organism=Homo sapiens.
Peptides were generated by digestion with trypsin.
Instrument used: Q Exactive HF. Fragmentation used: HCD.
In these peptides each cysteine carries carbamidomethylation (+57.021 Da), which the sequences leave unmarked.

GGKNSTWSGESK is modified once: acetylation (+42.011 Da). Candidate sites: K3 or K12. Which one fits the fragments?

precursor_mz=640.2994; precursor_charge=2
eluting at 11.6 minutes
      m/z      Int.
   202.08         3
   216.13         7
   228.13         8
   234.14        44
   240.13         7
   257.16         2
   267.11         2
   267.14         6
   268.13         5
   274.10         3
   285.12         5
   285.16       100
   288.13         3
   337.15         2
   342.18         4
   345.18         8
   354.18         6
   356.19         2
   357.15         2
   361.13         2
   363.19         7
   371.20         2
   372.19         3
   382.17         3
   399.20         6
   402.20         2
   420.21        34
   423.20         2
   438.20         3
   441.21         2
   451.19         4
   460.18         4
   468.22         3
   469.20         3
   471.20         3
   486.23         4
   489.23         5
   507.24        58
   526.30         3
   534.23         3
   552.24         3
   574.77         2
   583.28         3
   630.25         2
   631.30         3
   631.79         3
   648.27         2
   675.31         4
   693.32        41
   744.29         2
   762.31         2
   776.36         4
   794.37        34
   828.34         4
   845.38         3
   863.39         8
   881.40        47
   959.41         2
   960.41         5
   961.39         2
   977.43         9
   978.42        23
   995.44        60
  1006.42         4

The observation of b3 at 285.16, y5 at 507.24 and y9 at 995.44 is consistent with K3 and inconsistent with K12. Modification site K3, peptide GGK(+42.01)NSTWSGESK.

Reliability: 0.99
Identified fragments: 285.16 (b3), 995.44 (y9), 507.24 (y5), 881.40 (y8), 234.14 (y2), 693.32 (y6), 794.37 (y7), 420.21 (y4), 978.42 (y9-NH3), 977.43 (y9-H2O), 228.13 (internal-GK(+42.01)), 345.18 (y3-H2O), 863.39 (y8-H2O), 363.19 (y3), 216.13 (y2-H2O), 354.18 (internal-K(+42.01)NS-H2O), 267.14 (b3-H2O), 399.20 (b4), 489.23 (y5-H2O), 268.13 (b3-NH3), 342.18 (internal-GK(+42.01)N), 460.18 (internal-WSGE), 675.31 (y6-H2O), 776.36 (y7-H2O), 486.23 (b5), 469.20 (b5-NH3), 288.13 (internal-TW), 274.10 (internal-SGE), 382.17 (b4-NH3), 372.19 (internal-K(+42.01)NS), 583.28 (y10 2+), 202.08 (internal-NS), 631.30 (precursor-H2O 2+), 468.22 (b5-H2O), 574.77 (y10-NH3 2+), 361.13 (internal-SGES), 402.20 (y4-H2O), 257.16 (a3), 371.20 (a4)